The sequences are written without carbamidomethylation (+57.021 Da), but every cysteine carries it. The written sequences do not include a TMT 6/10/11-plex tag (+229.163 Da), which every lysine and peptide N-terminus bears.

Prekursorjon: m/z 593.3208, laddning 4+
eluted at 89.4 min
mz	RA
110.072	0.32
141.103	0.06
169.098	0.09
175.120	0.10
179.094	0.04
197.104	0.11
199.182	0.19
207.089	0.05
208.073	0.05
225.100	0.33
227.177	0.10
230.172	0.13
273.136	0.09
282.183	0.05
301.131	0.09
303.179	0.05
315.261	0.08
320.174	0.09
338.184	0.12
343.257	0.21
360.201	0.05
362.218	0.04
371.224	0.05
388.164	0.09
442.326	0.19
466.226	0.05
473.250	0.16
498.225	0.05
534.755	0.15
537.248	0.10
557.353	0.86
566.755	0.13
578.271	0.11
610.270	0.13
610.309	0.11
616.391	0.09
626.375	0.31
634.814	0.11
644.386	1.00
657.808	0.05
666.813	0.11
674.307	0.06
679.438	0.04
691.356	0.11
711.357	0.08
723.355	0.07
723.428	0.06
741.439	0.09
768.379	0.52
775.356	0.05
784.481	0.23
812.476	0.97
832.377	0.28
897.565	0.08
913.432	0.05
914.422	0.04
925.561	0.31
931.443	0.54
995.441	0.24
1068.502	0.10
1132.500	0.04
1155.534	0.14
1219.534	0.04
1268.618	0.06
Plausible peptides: {"LVDSPAIILSHYGTHSM(ox)QR": "99%"}
Precursor error: +7.4 ppm; Explained intensity: 97%; Protein: Chaperone protein HtpG (htpG, Q24VT7); Protein's organism: Desulfitobacterium hafniense; Order not shown by the fragments: S16-M17
What each peak is: 110.072 H immonium | 141.103 internal PA-CO | 169.098 internal PA | 175.120 y1 | 197.104 internal SH-CO | 199.182 internal II-CO | 207.089 internal SH-H2O | 225.100 internal SH | 227.177 internal II | 230.172 tag ion | 273.136 internal HY-CO | 282.183 internal PAI | 301.131 internal HY | 303.179 y2 | 315.261 a1 | 320.174 internal LSH-H2O | 338.184 internal LSH | 343.257 b1 | 388.164 internal SHY | 442.326 b2 | 466.226 y8-CH4SO++ | 473.250 y4-CH4SO | 498.225 y8++ | 534.755 y9-CH4SO++ | 537.248 y4 | 557.353 b3 | 566.755 y9++ | 578.271 y10-CH4SO++ | 610.270 y10++ | 610.309 y5-CH4SO | 616.391 a4 | 626.375 b4-H2O | 634.814 y11-CH4SO++ | 644.386 b4 | 657.808 y11-H2O++ | 666.813 y11++ | 674.307 y5 | 691.356 y12-CH4SO++ | 711.357 y6-CH4SO | 723.355 y12++ | 723.428 b5-H2O | 741.439 b5 | 768.379 y7-CH4SO | 775.356 y6 | 784.481 a6 | 812.476 b6 | 832.377 y7 | 897.565 a7 | 925.561 b7 | 931.443 y8-CH4SO | 995.441 y8 | 1068.502 y9-CH4SO | 1132.500 y9 | 1155.534 y10-CH4SO | 1219.534 y10 | 1268.618 y11-CH4SO

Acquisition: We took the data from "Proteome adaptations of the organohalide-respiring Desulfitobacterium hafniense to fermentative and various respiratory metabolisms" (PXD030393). Derived from Desulfitobacterium hafniense DCB-2. Sample details: strain: DCB-2; material: cells; extract: OFF-Gel peptide fraction; fraction: 10. Enzymatic digestion was performed using trypsin. Acquired on Orbitrap Fusion Lumos with HCD.